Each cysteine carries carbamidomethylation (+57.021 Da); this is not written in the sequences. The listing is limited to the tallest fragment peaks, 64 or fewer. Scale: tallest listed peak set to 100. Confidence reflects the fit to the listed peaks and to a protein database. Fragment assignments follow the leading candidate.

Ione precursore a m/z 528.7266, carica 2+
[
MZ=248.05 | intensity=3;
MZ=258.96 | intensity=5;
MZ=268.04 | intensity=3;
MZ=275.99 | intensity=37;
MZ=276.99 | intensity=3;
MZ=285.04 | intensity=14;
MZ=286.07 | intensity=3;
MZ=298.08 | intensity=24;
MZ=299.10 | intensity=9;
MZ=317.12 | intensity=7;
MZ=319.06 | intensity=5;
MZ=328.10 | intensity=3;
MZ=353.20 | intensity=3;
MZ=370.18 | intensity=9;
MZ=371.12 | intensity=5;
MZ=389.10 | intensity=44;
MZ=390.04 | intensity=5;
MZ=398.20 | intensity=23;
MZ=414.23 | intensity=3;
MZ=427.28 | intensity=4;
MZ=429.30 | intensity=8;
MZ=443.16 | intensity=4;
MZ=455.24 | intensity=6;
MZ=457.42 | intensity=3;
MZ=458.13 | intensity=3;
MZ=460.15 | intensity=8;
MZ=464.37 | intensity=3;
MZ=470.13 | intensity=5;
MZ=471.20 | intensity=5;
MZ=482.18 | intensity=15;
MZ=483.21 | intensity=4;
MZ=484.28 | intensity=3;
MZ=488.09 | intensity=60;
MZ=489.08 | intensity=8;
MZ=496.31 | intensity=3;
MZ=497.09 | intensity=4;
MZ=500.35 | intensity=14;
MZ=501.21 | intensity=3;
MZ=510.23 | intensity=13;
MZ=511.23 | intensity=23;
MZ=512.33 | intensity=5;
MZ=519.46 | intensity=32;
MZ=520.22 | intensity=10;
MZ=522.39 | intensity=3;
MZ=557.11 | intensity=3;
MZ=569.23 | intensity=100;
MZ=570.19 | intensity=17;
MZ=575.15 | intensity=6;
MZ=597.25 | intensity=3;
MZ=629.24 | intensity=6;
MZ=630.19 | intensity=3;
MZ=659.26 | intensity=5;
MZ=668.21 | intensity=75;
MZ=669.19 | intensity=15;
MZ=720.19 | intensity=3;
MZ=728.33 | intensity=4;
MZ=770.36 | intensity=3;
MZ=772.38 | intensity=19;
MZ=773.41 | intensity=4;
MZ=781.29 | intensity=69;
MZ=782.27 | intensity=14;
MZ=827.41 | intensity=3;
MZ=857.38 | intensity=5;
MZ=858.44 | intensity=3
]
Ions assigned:
319.06  y2
482.18  y3
569.23  y4
285.04  y4++
668.21  y5
781.29  y6
275.99  b2
389.10  b3
488.09  b4
575.15  b5
470.13  b4-H2O
557.11  b5-H2O
720.19  b6-H2O
248.05  a2
460.15  a4
519.46  p-H2O++
390.04  b3 13C
483.21  y3 13C
489.08  b4 13C
570.19  y4 13C
669.19  y5 13C
782.27  y6 13C
Proposed sequence: DCLVSYYH
Estimated confidence: confident, 99%
Modifications: only the fixed ones
Calculated mass: 1055.4382 Da
Backbone bonds with an ion: 5 of 7

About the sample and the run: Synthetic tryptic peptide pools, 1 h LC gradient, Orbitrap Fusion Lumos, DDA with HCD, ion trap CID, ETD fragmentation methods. Recorded for this sample: run type: standard; material: synthetic tryptic peptide pool. The fragmentation method was CID. MS2 resolution: low (0.5 m/z tolerance). These are synthetic peptides, not a digest.